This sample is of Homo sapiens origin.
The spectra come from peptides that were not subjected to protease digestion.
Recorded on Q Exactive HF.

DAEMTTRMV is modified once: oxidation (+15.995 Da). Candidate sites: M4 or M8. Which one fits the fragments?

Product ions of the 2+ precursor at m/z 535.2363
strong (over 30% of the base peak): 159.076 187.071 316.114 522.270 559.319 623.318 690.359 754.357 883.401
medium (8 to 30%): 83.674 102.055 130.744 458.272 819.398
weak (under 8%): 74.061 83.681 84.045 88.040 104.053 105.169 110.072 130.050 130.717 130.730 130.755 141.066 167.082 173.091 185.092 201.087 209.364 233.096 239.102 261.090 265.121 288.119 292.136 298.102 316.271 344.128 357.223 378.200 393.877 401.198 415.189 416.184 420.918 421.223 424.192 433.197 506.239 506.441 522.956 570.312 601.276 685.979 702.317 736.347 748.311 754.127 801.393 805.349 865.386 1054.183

The peptide is DAEMTTRM[+15.9949]V, with the modification on M8. M8 fits y2 at 265.121, y4 at 522.270 and y5 at 623.318; the alternative, M4, fails to.

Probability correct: 0.99
Annotated peaks: T immonium (74.06), E-H2O immonium (84.05), a1 (88.04), E immonium (102.06), M immonium (104.05), a2 (159.08), internal AE-CO (173.09), b2 (187.07), internal AE (201.09), internal MT (233.10), internal EM (261.09), y2 (265.12), a3 (288.12), b3-H2O (298.10), b3 (316.11), y3-CH4SO (357.22), y3 (421.22), y7-H2O++ (433.20), y4-CH4SO (458.27), internal TTRM[+15.9949] (506.24), y4 (522.27), y5-CH4SO (559.32), y5 (623.32), y6-CH4SO (690.36), y6-H2O (736.35), y6 (754.36), b7 (805.35), y7-CH4SO (819.40), y7-H2O (865.39), y7 (883.40)